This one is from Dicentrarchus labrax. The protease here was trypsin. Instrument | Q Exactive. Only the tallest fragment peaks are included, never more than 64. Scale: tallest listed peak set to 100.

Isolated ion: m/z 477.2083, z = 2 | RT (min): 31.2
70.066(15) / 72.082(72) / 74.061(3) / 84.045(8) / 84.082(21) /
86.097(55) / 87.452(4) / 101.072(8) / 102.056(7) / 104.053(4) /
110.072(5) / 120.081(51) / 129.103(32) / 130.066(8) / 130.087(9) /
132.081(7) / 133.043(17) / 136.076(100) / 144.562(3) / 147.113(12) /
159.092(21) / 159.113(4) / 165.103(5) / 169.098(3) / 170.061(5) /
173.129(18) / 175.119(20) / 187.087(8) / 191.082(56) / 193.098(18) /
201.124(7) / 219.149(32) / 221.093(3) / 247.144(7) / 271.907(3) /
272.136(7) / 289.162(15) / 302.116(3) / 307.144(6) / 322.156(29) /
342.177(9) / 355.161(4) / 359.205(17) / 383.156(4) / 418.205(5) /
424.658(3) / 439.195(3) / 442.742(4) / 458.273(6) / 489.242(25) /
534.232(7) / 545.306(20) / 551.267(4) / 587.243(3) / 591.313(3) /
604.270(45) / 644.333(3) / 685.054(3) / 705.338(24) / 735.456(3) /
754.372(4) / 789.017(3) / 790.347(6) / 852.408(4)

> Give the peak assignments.
y1 +R at 175.119; y2 +N at 289.162; y3 +E at 418.205; y4 +A at 489.242; y5 +D at 604.270; y6 +W at 790.347; y2-NH3 at 272.136; y5-NH3 at 587.243; a2 at 322.156; imm. E-H2O at 84.045; imm. E at 102.056; imm. Y at 136.076; imm. W at 159.092

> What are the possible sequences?
YWDAENR (99%)

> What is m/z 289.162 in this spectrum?
m/z 289.162 is due to y2, that is, the last 2 residues (NR), charge 1+.